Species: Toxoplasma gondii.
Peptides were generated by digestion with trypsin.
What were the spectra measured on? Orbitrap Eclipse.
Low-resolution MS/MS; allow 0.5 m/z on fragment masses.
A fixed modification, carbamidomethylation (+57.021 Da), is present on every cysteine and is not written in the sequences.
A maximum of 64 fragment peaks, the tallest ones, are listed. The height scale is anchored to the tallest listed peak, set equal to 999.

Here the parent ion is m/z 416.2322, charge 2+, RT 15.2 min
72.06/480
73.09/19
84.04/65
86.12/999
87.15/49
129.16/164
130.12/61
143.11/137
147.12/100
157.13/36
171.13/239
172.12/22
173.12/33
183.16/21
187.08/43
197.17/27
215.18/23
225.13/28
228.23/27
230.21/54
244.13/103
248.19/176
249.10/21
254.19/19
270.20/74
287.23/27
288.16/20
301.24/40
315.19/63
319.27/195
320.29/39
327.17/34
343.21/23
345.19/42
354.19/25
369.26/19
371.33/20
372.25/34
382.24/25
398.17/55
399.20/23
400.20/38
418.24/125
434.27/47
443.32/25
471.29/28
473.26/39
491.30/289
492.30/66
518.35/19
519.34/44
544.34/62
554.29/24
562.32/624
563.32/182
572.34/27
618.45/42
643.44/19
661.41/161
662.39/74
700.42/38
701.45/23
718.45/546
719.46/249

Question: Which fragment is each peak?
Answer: 72.06 is V immonium | 129.16 is y1-H2O | 143.11 is a2 | 147.12 is y1 | 171.13 is b2 | 230.21 is y2-H2O | 248.19 is y2 | 270.20 is b3 | 301.24 is y3-H2O | 319.27 is y3 | 398.17 is b5 | 434.27 is y4 | 473.26 is y5-H2O | 491.30 is y5 | 492.30 is y5 iso1 | 544.34 is y6-H2O | 562.32 is y6 | 563.32 is y6 iso1 | 643.44 is y7-H2O | 661.41 is y7 | 662.39 is y7 iso1 | 700.42 is y8-H2O | 718.45 is y8 | 719.46 is y8 iso1

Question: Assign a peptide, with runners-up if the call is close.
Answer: LGVAGDATK (very strong)